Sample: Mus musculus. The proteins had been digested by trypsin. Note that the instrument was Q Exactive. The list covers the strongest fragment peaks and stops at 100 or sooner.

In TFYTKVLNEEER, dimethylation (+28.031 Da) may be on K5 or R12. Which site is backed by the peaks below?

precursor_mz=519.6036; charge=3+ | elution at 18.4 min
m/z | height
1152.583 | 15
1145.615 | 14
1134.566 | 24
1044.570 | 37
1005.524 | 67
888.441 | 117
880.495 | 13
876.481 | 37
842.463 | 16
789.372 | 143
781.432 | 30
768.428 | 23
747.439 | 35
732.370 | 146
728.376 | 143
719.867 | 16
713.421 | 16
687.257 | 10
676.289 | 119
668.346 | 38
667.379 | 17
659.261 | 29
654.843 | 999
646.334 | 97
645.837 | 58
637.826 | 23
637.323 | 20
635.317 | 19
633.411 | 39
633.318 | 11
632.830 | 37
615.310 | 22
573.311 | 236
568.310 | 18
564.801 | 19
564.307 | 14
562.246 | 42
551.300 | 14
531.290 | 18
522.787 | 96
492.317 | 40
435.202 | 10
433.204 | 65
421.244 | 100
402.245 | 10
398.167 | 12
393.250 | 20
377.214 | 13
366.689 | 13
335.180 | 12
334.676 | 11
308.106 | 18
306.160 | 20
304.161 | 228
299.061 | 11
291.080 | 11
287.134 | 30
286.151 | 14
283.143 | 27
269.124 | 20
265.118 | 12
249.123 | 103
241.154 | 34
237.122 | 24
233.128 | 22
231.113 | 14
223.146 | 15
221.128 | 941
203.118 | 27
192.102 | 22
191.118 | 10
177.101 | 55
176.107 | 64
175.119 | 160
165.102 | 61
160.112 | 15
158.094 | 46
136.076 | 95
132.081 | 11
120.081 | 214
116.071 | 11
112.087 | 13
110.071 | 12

Result: site K5, TFYTK[+28.0313]VLNEEER. When tested against y1 at 175.119, y2 at 304.161 and y6 at 789.372, the placement at K5 holds and the placement at R12 does not.

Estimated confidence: 0.90
What each peak is: 112.087 [imm. R-NH3], 120.081 [imm. F], 136.076 [imm. Y], 158.094 [y1-NH3], 175.119 [y1], 221.128 [a2], 231.113 [b2-H2O], 237.122 [internal YT-CO], 249.123 [b2], 265.118 [internal YT], 286.151 [y2-H2O], 287.134 [y2-NH3], 304.161 [y2], 335.180 [b5^2+], 421.244 [internal YTK[+28.0313]], 433.204 [y3], 522.787 [y8^2+], 562.246 [y4], 564.307 [y9-H2O^2+], 564.801 [y9-NH3^2+], 568.310 [internal FYTK[+28.0313]], 573.311 [y9^2+], 645.837 [y10-H2O^2+], 646.334 [y10-NH3^2+], 654.843 [y10^2+], 659.261 [y5-NH3], 676.289 [y5], 719.867 [y11-NH3^2+], 728.376 [y11^2+], 768.428 [b6], 789.372 [y6], 888.441 [y7], 1044.570 [y8], 1145.615 [y9]